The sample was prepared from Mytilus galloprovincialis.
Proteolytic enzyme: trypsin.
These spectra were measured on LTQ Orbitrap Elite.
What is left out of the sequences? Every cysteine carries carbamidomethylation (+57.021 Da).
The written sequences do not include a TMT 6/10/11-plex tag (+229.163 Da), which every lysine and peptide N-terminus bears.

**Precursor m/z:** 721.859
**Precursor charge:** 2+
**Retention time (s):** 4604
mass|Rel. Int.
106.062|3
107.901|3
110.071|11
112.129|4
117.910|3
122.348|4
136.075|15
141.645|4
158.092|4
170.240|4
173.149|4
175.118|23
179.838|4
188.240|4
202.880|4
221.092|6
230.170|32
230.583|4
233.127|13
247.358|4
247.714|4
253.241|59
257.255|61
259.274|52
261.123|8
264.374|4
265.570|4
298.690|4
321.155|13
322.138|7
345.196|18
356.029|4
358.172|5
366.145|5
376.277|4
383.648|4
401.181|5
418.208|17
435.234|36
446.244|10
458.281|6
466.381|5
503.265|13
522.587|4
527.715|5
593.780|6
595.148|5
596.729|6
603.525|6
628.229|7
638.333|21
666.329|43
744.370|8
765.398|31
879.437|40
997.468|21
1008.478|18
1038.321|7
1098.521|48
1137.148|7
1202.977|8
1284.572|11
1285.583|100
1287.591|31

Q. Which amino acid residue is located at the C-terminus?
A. That is arginine (R).

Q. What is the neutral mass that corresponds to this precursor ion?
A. 1441.703 Da [(m/z − 1.00728) × 2].

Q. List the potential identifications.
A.
#1 DTGYVNEPYR (99%)

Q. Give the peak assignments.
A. 136.075 = immonium Y; 158.092 = y1-NH3; 175.118 = y1; 230.170 = intact tag; 321.155 = y2-NH3; 322.138 = int(TGY); 345.196 = b1; 418.208 = y3-NH3; 435.234 = y3; 446.244 = b2; 503.265 = b3; 638.333 = a4; 666.329 = b4; 765.398 = b5; 879.437 = b6; 997.468 = y8; 1008.478 = b7; 1098.521 = y9